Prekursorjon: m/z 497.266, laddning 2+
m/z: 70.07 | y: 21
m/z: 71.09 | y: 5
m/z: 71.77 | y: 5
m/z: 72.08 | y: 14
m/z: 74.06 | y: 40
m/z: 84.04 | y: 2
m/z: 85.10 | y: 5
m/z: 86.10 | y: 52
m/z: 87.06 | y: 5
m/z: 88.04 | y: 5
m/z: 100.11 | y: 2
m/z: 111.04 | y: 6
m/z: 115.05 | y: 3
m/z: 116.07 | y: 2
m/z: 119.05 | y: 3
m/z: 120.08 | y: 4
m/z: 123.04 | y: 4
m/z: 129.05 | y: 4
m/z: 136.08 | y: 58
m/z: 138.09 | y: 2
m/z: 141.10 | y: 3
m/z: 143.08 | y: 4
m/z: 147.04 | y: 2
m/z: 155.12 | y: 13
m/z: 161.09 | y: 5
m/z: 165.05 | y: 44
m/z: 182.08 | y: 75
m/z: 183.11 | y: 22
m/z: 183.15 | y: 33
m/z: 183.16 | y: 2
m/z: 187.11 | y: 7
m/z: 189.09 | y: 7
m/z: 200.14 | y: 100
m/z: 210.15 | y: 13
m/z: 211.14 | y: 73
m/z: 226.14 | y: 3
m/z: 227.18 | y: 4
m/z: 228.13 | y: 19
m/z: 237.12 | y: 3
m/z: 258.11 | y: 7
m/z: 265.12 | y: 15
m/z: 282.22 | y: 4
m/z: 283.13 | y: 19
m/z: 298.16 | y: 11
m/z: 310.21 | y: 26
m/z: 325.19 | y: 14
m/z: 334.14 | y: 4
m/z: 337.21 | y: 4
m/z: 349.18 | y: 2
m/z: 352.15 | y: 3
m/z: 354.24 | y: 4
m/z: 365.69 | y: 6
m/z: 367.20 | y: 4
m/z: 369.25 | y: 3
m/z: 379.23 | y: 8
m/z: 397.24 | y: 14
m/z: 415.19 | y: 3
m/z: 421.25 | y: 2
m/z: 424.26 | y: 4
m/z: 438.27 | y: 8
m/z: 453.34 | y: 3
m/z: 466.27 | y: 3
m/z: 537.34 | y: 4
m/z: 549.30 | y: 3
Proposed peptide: NLPLVSSTY (0.99)
Modifications: none
Formula: C45H72N10O15
Calculated mass: 992.5179 Da
Intensity explained: 72%
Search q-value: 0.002
Protein match: Perilipin-2 (PLIN2, Q99541)
Residues: 18-26
Species: Homo sapiens
Neutral mass: 992.517 Da
Order taken from the database: N1-L2
Ion assignments:
m/z: 70.07 | y: 21 | assignment: P immonium
m/z: 71.09 | y: 5 | assignment: unassigned
m/z: 71.77 | y: 5 | assignment: unassigned
m/z: 72.08 | y: 14 | assignment: V immonium
m/z: 74.06 | y: 40 | assignment: T immonium
m/z: 84.04 | y: 2 | assignment: unassigned
m/z: 85.10 | y: 5 | assignment: unassigned
m/z: 86.10 | y: 52 | assignment: L/I immonium
m/z: 87.06 | y: 5 | assignment: a1
m/z: 88.04 | y: 5 | assignment: unassigned
m/z: 100.11 | y: 2 | assignment: unassigned
m/z: 111.04 | y: 6 | assignment: unassigned
m/z: 115.05 | y: 3 | assignment: unassigned
m/z: 116.07 | y: 2 | assignment: unassigned
m/z: 119.05 | y: 3 | assignment: unassigned
m/z: 120.08 | y: 4 | assignment: unassigned
m/z: 123.04 | y: 4 | assignment: unassigned
m/z: 129.05 | y: 4 | assignment: unassigned
m/z: 136.08 | y: 58 | assignment: Y immonium
m/z: 138.09 | y: 2 | assignment: unassigned
m/z: 141.10 | y: 3 | assignment: unassigned
m/z: 143.08 | y: 4 | assignment: unassigned
m/z: 147.04 | y: 2 | assignment: unassigned
m/z: 155.12 | y: 13 | assignment: unassigned
m/z: 161.09 | y: 5 | assignment: int(ST-28)
m/z: 165.05 | y: 44 | assignment: unassigned
m/z: 182.08 | y: 75 | assignment: y1
m/z: 183.11 | y: 22 | assignment: unassigned
m/z: 183.15 | y: 33 | assignment: int(LP-28)
m/z: 183.16 | y: 2 | assignment: unassigned
m/z: 187.11 | y: 7 | assignment: int(VS)
m/z: 189.09 | y: 7 | assignment: int(ST)
m/z: 200.14 | y: 100 | assignment: a2
m/z: 210.15 | y: 13 | assignment: unassigned
m/z: 211.14 | y: 73 | assignment: int(LP)
m/z: 226.14 | y: 3 | assignment: unassigned
m/z: 227.18 | y: 4 | assignment: unassigned
m/z: 228.13 | y: 19 | assignment: b2
m/z: 237.12 | y: 3 | assignment: unassigned
m/z: 258.11 | y: 7 | assignment: unassigned
m/z: 265.12 | y: 15 | assignment: y2-18
m/z: 282.22 | y: 4 | assignment: unassigned
m/z: 283.13 | y: 19 | assignment: y2
m/z: 298.16 | y: 11 | assignment: unassigned
m/z: 310.21 | y: 26 | assignment: int(PLV)
m/z: 325.19 | y: 14 | assignment: b3
m/z: 334.14 | y: 4 | assignment: unassigned
m/z: 337.21 | y: 4 | assignment: unassigned
m/z: 349.18 | y: 2 | assignment: unassigned
m/z: 352.15 | y: 3 | assignment: y3-18
m/z: 354.24 | y: 4 | assignment: unassigned
m/z: 365.69 | y: 6 | assignment: unassigned
m/z: 367.20 | y: 4 | assignment: unassigned
m/z: 369.25 | y: 3 | assignment: unassigned
m/z: 379.23 | y: 8 | assignment: unassigned
m/z: 397.24 | y: 14 | assignment: int(PLVS)
m/z: 415.19 | y: 3 | assignment: unassigned
m/z: 421.25 | y: 2 | assignment: b4-17
m/z: 424.26 | y: 4 | assignment: unassigned
m/z: 438.27 | y: 8 | assignment: b4
m/z: 453.34 | y: 3 | assignment: unassigned
m/z: 466.27 | y: 3 | assignment: unassigned
m/z: 537.34 | y: 4 | assignment: b5
m/z: 549.30 | y: 3 | assignment: unassigned

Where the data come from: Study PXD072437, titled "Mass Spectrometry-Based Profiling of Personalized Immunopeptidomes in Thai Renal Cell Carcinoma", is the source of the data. Derived from Homo sapiens. Experimental condition: material: kidney tumour tissue; clinical group: renal cell carcinoma; extract: HLA class I immunopeptides (W6/32 immunoprecipitation); fraction: 4. Digestion: none; peptides measured without protease treatment. Mass spectrometer used: Q Exactive HF.